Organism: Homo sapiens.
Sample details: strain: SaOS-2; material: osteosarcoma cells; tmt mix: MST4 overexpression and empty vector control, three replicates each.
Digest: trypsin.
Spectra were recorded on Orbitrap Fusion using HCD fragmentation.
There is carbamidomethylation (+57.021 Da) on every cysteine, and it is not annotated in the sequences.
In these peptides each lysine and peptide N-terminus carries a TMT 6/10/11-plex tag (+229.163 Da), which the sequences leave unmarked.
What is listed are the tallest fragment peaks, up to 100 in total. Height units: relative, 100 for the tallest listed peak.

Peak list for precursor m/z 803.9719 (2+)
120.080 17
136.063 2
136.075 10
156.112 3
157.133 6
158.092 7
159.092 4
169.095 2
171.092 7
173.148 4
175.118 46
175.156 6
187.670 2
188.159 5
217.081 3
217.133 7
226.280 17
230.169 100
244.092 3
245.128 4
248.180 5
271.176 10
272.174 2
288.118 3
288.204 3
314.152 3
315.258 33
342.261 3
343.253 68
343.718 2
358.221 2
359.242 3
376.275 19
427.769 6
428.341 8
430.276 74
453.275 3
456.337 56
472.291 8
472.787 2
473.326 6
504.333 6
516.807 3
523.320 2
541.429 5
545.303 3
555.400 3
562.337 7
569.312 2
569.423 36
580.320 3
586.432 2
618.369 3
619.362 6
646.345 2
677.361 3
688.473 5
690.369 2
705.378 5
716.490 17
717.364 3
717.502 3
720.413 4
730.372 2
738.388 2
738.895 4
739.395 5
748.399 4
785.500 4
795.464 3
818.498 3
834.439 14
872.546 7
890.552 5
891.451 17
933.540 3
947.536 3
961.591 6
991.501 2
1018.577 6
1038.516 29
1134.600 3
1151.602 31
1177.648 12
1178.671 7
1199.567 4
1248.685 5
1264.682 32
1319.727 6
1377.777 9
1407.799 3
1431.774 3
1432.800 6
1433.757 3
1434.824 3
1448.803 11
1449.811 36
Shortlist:
1) LLLFSSATDAAIR 99%
Modifications: only the fixed ones
Formula: C70[13C]4H124N17[15N]O21
Theoretical neutral mass: 1605.9293 Da
Error: -0.0 ppm
Bonds covered: 11 of 12
Species: Homo sapiens
Observed mass: 1605.929 Da
Order not fixed by the main ion series: none
Fragment ions: whole tag = 230.17, y4 = 430.28, b1 = 343.25, b2 = 456.34, y1 = 175.12, b3 = 569.42, a1 = 315.26, y12 = 1264.68, y11 = 1151.60, y10 = 1038.52, immonium F = 120.08, y9 = 891.45, b4 = 716.49, b9 = 1177.65, y2-NH3 = 271.18, a2 = 428.34, b6-H2O = 872.55, y1-NH3 = 158.09, b11 = 1319.73, b7 = 961.59, b6 = 890.55, b10 = 1248.69, a3 = 541.43, b5-H2O = 785.50, y5 = 545.30, p-NH3(2+) = 795.46, y2 = 288.20, y3 = 359.24, internal-TD = 217.08, internal-ATD = 288.12, y6 = 646.35